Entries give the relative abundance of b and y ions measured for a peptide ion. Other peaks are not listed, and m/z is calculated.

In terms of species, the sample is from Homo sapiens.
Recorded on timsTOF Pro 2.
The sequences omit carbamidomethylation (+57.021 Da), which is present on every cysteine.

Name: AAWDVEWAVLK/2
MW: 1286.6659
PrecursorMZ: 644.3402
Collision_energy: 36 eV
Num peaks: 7
329.161 909 b3
616.382 384 y5
672.299 999 b6
745.424 282 y6
844.493 960 y7
959.520 807 y8
1145.599 230 y9

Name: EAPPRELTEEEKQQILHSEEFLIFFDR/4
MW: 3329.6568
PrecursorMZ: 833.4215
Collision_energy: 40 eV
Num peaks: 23
437.214 423 y3
543.785 367 y8 2+
584.283 555 y4
651.822 90 y10 2+
697.367 333 y5
720.351 491 y11 2+
776.893 286 y12 2+
810.451 239 y6
833.408 999 b14 2+
833.435 482 y13 2+
889.950 239 b15 2+
946.492 457 b16 2+
957.519 235 y7
1015.021 265 b17 2+
1023.511 149 b9
1025.542 218 y16 2+
1086.562 230 y8
1152.553 235 b10
1215.604 243 y9
1261.114 350 b21 2+
1281.596 218 b11
1302.636 201 y10
1439.695 98 y11

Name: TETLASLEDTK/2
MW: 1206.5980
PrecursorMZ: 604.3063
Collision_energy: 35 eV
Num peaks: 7
332.145 452 b3
363.187 679 y3
605.314 584 y5
692.346 999 y6
763.383 434 y7
876.467 311 y8
977.515 603 y9

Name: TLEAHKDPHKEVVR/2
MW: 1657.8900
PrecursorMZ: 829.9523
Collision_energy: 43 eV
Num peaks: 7
630.393 999 y5
680.373 879 b6
795.400 939 b7
864.505 760 y7
979.532 134 y8
1107.627 686 y9
1385.717 984 b12

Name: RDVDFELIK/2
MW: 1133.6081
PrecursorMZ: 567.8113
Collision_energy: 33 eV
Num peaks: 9
260.197 379 y2
486.231 678 b4
502.324 198 y4
633.299 436 b5
649.392 44 y5
762.342 999 b6
875.426 590 b7
978.514 44 y8
988.510 295 b8

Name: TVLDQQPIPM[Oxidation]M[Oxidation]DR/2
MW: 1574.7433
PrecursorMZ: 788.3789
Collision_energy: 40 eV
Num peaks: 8
429.234 999 b4
681.269 372 y5
685.352 705 b6
794.354 304 y6
891.406 852 y7
895.488 568 b8
1019.465 500 y8
1147.523 382 y9

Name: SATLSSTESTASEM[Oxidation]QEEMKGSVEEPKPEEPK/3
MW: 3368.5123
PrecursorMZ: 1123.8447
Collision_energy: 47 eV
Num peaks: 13
260.124 950 b3
373.208 564 y3
460.240 801 b5
599.304 999 y5
663.333 386 y12 2+
824.451 742 y7
864.395 178 b9
953.494 534 y8
1082.536 178 y9
1123.511 801 b12
1124.011 870 y19 2+
1253.570 475 y22 2+
1297.086 326 y23 2+